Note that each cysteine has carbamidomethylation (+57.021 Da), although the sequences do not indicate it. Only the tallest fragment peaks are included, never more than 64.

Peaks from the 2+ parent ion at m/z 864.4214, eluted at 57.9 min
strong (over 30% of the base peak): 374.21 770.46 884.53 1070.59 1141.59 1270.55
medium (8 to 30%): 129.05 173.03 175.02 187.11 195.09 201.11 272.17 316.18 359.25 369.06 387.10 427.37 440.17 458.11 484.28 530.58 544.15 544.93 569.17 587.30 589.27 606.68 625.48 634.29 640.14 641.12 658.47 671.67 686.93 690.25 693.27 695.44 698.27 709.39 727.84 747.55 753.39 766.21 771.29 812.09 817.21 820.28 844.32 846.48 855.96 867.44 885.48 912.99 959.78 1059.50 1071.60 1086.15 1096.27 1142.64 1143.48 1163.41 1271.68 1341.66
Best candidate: no reliable match
Neutral mass: 1726.828 Da

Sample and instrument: Digestion of the proteins employed trypsin. The spectra come from Orbitrap Fusion, and fragmentation was by HCD. MS2 resolution: low (0.5 m/z tolerance).